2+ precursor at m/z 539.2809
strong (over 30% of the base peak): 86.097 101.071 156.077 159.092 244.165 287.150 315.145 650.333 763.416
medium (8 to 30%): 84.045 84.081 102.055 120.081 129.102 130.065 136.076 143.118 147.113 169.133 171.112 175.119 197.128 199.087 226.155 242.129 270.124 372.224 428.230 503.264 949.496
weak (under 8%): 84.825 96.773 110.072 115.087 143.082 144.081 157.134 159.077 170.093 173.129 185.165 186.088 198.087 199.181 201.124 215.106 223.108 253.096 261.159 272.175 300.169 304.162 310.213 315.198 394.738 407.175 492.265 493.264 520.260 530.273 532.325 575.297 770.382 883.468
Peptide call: (cam)-AWLFMGAPK
Est. probability: 0.85
Chemical formula: C52H76N12O11S
Monoisotopic mass: 1076.5477 Da
Error: -0.4 ppm
Intensity explained: 66%
Bond coverage: 7 of 8
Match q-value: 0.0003
Observed mass: 1076.547 Da
Peaks accounted for:
m/z 84.081: Imm-K-NH3
m/z 86.097: Imm-L/I
m/z 101.071: a1
m/z 120.081: Imm-F
m/z 129.102: y1-H2O
m/z 147.113: y1
m/z 159.092: Imm-W
m/z 226.155: y2-H2O
m/z 244.165: y2
m/z 261.159: internal LF
m/z 272.175: internal WL-CO
m/z 287.150: a2
m/z 300.169: internal WL
m/z 315.145: b2
m/z 372.224: y4
m/z 407.175: internal FMGA
m/z 428.230: b3
m/z 503.264: y5
m/z 530.273: p-H2O^2
m/z 575.297: b4
m/z 650.333: y6
m/z 763.416: y7
m/z 949.496: y8

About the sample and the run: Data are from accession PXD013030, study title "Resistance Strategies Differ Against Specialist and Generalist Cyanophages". Recorded for this sample: organism: Synechococcus; treatment: cyanophage infection. Digestion of the proteins employed trypsin. Acquired on Q Exactive with HCD.